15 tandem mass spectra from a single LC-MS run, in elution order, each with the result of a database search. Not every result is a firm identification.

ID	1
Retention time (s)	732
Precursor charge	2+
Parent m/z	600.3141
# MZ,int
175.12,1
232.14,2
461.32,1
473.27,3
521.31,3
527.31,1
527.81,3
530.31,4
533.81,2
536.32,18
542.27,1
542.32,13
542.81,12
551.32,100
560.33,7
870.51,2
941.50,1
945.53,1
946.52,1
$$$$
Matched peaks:
175.12: y1+
232.14: y2+
461.32: b1+
542.27: y6-H3PO4+
551.32: parent-H3PO4++
870.51: b6-H3PO4+
Interpretation: (+304.21)-RVPGSS(+79.97)GR [50%]; or (+304.21)-RVPGS(+79.97)SGR [45%]
Same sequence; the site is what is uncertain.

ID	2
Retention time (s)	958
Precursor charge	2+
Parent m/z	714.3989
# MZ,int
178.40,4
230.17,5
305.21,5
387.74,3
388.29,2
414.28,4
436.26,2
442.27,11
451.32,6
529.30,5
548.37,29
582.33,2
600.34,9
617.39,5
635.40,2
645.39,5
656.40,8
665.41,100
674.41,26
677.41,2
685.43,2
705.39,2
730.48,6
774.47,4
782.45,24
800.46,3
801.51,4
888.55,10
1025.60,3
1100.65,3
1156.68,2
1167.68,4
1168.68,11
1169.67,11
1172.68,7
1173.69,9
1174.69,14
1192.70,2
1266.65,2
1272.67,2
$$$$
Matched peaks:
305.21: intact tag
414.28: a1+
442.27: b1+
451.32: y1+
529.30: b2+
548.37: y2+
582.33: b3-H2O+
600.34: b3+
617.39: y3-H3PO4+
665.41: parent-H3PO4++
705.39: parent-H2O++
730.48: y4-H3PO4+
782.45: b5-H3PO4+
801.51: y5-H3PO4+
888.55: y6-H3PO4+
Interpretation: (+304.21)-HSAIS(+79.97)PK(+304.21) [99%]

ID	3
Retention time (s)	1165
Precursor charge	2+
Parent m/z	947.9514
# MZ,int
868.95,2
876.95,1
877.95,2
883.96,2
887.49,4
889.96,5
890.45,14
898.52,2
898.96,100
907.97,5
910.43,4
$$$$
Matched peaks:
887.49: b5-H3PO4+
898.96: parent-H3PO4++
910.43: y8+
Interpretation: (+304.21)-S(+79.97)LREDQQSFTGSR [60%]

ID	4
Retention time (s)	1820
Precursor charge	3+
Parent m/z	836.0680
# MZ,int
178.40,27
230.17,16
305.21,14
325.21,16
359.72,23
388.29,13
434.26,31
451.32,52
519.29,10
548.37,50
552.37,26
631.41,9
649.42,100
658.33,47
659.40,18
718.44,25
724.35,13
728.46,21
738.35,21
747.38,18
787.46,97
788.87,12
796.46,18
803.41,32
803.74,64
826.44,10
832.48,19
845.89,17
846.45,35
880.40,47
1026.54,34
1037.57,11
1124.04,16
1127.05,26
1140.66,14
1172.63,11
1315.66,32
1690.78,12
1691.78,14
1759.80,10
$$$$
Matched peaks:
305.21: intact tag
325.21: y3++
359.72: y4-H3PO4++
451.32: y1+
519.29: b7++
552.37: y2+
631.41: y3-H2O+
649.42: y3+
658.33: b9++
718.44: y4-H3PO4+
738.35: b10++
788.87: b11++
803.41: parent-H3PO4+++
803.74: parent-H3PO4+++ 13C
832.48: y5-H3PO4+
845.89: b12++
880.40: b13-H3PO4++
1037.57: b7+
1315.66: b9+
1690.78: b12+
1691.78: b12+ 13C
1759.80: b13-H3PO4+
Interpretation: (+304.21)-RAETFAGYDC(+57.02)TNS(+79.97)PTK(+304.21) [99%]

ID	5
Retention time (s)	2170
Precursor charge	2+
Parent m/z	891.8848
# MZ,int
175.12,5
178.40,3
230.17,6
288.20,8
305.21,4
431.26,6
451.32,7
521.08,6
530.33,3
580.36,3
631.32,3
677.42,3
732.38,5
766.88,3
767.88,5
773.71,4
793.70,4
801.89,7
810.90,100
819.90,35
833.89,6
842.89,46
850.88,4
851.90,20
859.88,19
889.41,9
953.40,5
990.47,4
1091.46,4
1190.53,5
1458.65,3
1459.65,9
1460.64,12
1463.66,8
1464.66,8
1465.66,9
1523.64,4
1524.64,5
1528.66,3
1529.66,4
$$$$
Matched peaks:
175.12: y1+
288.20: y2+
305.21: intact tag
431.26: b2-H3PO4+
530.33: b3-H3PO4+
631.32: y5-CH4SO+
732.38: b5-H3PO4+
842.89: parent-H3PO4++
859.88: parent-CH4SO++
889.41: y7-CH4SO+
953.40: y7+
990.47: b7-H3PO4+
1091.46: y9-CH4SO+
1190.53: y10-CH4SO+
Interpretation: (+304.21)-GS(+79.97)VSDEEM(+15.99)MELR [50%]; or (+304.21)-GS(+79.97)VSDEEMM(+15.99)ELR [45%]
Same sequence; the site is what is uncertain.

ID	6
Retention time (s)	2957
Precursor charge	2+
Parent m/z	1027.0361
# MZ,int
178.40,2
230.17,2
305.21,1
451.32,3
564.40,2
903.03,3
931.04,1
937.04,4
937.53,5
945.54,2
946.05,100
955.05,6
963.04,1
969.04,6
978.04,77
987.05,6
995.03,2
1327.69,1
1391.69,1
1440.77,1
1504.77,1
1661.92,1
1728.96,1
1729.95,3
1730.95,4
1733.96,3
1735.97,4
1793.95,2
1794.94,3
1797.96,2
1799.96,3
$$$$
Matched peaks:
305.21: intact tag
451.32: y1+
564.40: y2+
978.04: parent-H3PO4++
995.03: parent-CH4SO++
1391.69: b10-H3PO4+
1504.77: b11-H3PO4+
Interpretation: (+304.21)-S(+79.97)RQGSLAM(+15.99)EELK(+304.21) [30%]; or (+304.21)-SRQGS(+79.97)LAM(+15.99)EELK(+304.21) [30%]
Same sequence; the site is what is uncertain.

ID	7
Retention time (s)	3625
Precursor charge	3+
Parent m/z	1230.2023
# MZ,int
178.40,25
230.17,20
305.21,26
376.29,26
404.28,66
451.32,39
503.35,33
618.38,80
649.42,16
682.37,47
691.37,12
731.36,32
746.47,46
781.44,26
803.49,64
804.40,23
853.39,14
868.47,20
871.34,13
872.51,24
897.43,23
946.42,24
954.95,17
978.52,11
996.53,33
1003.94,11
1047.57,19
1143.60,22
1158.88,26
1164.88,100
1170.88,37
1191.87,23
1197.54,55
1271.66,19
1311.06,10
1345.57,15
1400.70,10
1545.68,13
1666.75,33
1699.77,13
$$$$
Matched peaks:
305.21: intact tag
376.29: a1+
404.28: b1+
451.32: y1+
503.35: b2+
618.38: b3+
649.42: y3+
682.37: y10-H3PO4++
731.36: y10++
746.47: y4+
781.44: b4+
803.49: y5+
804.40: y12-H3PO4++
853.39: y12++
868.47: b5+
872.51: y6-H3PO4+
897.43: y14-H3PO4++
946.42: y14++
954.95: y15-H3PO4++
978.52: b6-H2O+
996.53: b6+
1003.94: y15++
1143.60: b7+
1197.54: parent-H3PO4+++
1271.66: b8+
1311.06: b20-H3PO4++
1400.70: b9+
1699.77: b12-H3PO4+
Interpretation: (+304.21)-VVDYSQFQES(+79.97)DDADEDYGRDS(+79.97)GPPTK(+304.21) [99%]

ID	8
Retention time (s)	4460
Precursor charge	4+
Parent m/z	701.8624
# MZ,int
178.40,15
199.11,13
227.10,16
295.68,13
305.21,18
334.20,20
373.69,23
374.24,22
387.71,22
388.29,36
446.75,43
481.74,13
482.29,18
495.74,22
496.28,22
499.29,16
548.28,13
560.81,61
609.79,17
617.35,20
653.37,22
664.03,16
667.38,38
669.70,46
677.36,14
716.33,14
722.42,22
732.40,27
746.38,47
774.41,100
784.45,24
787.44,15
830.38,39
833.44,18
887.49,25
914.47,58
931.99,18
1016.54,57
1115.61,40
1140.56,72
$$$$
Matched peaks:
305.21: intact tag
373.69: y8++
548.28: y6+
716.33: b3+
722.42: int. GTMK(+304.21)
732.40: b5-H3PO4+
746.38: y8+
830.38: b5+
914.47: y10+
1016.54: y18++
1140.56: y12+
Interpretation: (+304.21)-S(+79.97)PFGGLGTMK(+304.21)PEPAPTSAGASR [90%]

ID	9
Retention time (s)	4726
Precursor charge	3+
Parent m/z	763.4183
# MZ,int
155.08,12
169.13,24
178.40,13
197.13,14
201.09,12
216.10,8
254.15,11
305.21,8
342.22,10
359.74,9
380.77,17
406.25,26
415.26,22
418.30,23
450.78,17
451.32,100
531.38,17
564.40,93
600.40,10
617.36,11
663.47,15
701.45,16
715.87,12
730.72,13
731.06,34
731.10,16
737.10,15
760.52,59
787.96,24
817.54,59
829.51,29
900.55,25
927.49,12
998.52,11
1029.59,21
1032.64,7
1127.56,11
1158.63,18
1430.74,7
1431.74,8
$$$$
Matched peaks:
155.08: int. GP
169.13: int. PV-CO
197.13: int. PV
201.09: int. AE
216.10: int. SQ
254.15: int. GPV
305.21: intact tag
380.77: y4++
418.30: b1+
451.32: y1+
531.38: b2+
564.40: y2+
600.40: b3-H3PO4+
663.47: y3+
701.45: b4-H3PO4+
760.52: y4+
817.54: y5+
829.51: b5-H3PO4+
900.55: b6-H3PO4+
927.49: b5+
998.52: b6+
1029.59: b7-H3PO4+
1032.64: y7+
1127.56: b7+
1158.63: b8-H3PO4+
1430.74: b11-H3PO4+
1431.74: b11-H3PO4+ 13C
Interpretation: (+304.21)-LLS(+79.97)TQAEESQGPVLK(+304.21) [85%]; or (+304.21)-LLST(+79.97)QAEESQGPVLK(+304.21) [10%]
Same sequence; the site is what is uncertain.

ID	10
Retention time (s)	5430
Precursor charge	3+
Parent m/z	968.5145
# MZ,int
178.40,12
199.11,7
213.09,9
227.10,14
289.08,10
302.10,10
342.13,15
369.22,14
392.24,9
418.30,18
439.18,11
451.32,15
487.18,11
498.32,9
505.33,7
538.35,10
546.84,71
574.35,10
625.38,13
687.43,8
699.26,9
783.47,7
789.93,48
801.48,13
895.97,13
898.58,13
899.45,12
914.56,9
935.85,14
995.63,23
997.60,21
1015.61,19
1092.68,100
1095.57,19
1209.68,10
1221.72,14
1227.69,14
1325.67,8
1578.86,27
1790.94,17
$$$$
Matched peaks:
199.11: int. TP
213.09: int. PD
227.10: int. PE
342.13: int. DPE
369.22: y3+
418.30: b1+
439.18: int. PDPE
487.18: int. PEME
498.32: y6++
505.33: b2+
546.84: y7++
574.35: b3-H3PO4+
687.43: b4-H3PO4+
699.26: int. PDPEME
789.93: y11++
801.48: b5-H3PO4+
895.97: y13++
898.58: y5+
899.45: b5+
914.56: b6-H3PO4+
935.85: parent-H3PO4+++
995.63: y6+
1015.61: b7-H3PO4+
1092.68: y7+
1095.57: b7-H2O+
1221.72: y8+
1227.69: b9-H3PO4+
1325.67: b9+
1578.86: y11+
1790.94: y13+
Interpretation: (+304.21)-LSS(+79.97)LNLTPDPEMEPPPK(+304.21)PPR [95%]

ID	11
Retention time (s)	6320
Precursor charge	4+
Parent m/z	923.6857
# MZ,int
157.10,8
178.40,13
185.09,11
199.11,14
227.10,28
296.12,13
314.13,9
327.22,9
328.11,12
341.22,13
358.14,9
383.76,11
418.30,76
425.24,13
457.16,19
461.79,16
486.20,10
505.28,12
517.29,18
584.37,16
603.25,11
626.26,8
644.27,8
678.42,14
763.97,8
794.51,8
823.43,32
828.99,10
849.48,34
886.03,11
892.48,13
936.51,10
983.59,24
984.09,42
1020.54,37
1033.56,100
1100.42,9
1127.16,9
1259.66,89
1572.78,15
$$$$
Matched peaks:
157.10: int. PS-CO
185.09: int. PS
199.11: int. TP
227.10: int. PE
296.12: int. TPD-H2O
314.13: int. TPD
328.11: int. PDD
358.14: int. PEM
418.30: b1+
425.24: y7++
457.16: int. PDDE
486.20: int. QPEM
517.29: y9++
584.37: b3-H3PO4+
603.25: int. PS(+79.97)PLQ
644.27: int. PEMQGT
794.51: b5-H3PO4+
849.48: y7+
892.48: b5+
936.51: y8+
1020.54: b6+
1033.56: y9+
1259.66: y11+
1572.78: y14+
Interpretation: (+304.21)-IPS(+79.97)PLQPEMQGTPDDEPSEPEPSPSTLIYR [90%]

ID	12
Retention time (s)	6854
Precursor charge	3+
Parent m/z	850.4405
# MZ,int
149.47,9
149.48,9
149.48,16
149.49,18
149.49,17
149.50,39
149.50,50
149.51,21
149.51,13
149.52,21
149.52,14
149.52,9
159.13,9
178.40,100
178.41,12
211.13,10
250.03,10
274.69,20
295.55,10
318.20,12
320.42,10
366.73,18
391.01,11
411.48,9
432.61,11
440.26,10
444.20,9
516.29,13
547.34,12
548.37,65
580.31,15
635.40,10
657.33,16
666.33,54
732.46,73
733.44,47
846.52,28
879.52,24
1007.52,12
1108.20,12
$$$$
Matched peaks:
274.69: y2++
318.20: y3++
366.73: y4++
440.26: y5++
547.34: b2+
548.37: y2+
635.40: y3+
732.46: y4+
733.44: b4+
846.52: b5+
879.52: y5+
Interpretation: (+304.21)-LESVIS(+79.97)DEGDLQFPSPK(+304.21) [90%]

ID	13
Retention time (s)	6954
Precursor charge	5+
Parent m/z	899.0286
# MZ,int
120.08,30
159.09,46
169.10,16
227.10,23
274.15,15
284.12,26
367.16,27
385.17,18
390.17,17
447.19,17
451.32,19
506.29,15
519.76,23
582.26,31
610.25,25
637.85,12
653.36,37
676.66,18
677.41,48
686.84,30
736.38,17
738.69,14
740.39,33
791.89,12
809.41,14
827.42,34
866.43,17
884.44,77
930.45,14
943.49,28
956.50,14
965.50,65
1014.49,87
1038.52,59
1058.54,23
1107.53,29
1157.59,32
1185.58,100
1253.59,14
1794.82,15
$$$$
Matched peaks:
120.08: imm(F)
159.09: imm(W)
169.10: int. PA
227.10: int. PE
284.12: int. PAD
385.17: int. PADT
390.17: int. PEY
447.19: int. PEYG
451.32: y1+
506.29: b2+
610.25: int. PEYGY
637.85: y9-H3PO4++
653.36: b3+
676.66: y15+++
677.41: y3+
686.84: y9++
736.38: y10++
738.69: y16+++
740.39: b4+
791.89: y11-NH3++
809.41: b5-H2O+
827.42: b5+
866.43: b6-H2O+
884.44: b6+
930.45: y13++
965.50: y15-H3PO4++
1014.49: y15++
1038.52: b8+
1058.54: y16-H3PO4++
1107.53: y16++
1157.59: a9+
1185.58: b9+
1794.82: b14+
Interpretation: (+304.21)-SNFSSGPGFPEYGYPADTVWPAMEQVSSRPTS(+79.97)PEK(+304.21) [65%]; or (+304.21)-SNFSSGPGFPEYGYPADTVWPAMEQVSS(+79.97)RPTSPEK(+304.21) [10%]; or (+304.21)-SNFSSGPGFPEYGYPADTVWPAMEQVS(+79.97)SRPTSPEK(+304.21) [10%]
Same sequence; the site is what is uncertain.

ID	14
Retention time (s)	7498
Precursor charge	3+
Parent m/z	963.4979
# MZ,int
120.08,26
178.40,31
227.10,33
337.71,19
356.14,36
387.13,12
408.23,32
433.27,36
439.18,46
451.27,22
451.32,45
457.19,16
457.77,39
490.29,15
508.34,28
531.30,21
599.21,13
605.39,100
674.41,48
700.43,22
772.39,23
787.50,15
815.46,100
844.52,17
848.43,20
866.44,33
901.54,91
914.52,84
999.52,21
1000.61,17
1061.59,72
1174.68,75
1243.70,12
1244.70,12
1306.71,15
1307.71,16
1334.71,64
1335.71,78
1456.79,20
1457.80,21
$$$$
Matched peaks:
120.08: imm(F)
227.10: int. PE
337.71: y4-H3PO4++
356.14: int. PEE
387.13: int. C(+57.02)PE
433.27: b1+
451.27: y7-H3PO4++
451.32: y1+
457.19: int. PEET
490.29: b2+
508.34: y2+
605.39: y3+
674.41: y4-H3PO4+
700.43: b4+
772.39: y4+
787.50: y5-H3PO4+
815.46: b5+
844.52: y6-H3PO4+
901.54: y7-H3PO4+
914.52: b6+
999.52: y7+
1000.61: y8-H3PO4+
1061.59: b7+
1174.68: b8+
1306.71: a9+
1307.71: a9+ 13C
1334.71: b9+
1335.71: b9+ 13C
1456.79: y12-H3PO4+
1457.80: y12-H3PO4+ 13C
Interpretation: (+304.21)-QGPIDVFLC(+57.02)PEETVGGIS(+79.97)PGK(+304.21) [99%]

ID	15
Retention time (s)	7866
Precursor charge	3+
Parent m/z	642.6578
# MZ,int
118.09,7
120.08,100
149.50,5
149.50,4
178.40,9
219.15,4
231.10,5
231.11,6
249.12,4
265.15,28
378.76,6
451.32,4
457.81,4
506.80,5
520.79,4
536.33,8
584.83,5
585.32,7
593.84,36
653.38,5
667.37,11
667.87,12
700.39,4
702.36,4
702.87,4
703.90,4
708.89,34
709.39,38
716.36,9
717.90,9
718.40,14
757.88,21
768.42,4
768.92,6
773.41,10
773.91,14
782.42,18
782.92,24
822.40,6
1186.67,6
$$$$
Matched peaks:
118.09: y1+
120.08: imm(F)
231.10: int. TE
231.11: int. FT-H2O
249.12: int. FT
265.15: y2+
378.76: b4-H3PO4++
520.79: b6++
536.33: b7-H3PO4++
585.32: b7++
593.84: b8-H3PO4++
667.37: b9-H3PO4++
667.87: b9-H3PO4++ 13C
716.36: b9++
717.90: b10-H3PO4++
718.40: b10-H3PO4++ 13C
757.88: b10-H2O++
782.42: b11-H3PO4++
782.92: b11-H3PO4++ 13C
822.40: b11-H2O++
1186.67: b8-H3PO4+
Interpretation: (+304.21)-RLIS(+79.97)SVEDFTEFV [85%]; or (+304.21)-RLISS(+79.97)VEDFTEFV [10%]
Same sequence; the site is what is uncertain.

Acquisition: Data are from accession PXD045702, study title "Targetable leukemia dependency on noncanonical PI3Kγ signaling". Source organism: Homo sapiens. Sample details: extract: phosphopeptide enrichment (Fe-NTA). The enzyme used for digestion was trypsin. Peptides were fragmented with HCD and the spectra were recorded on Orbitrap Fusion Lumos.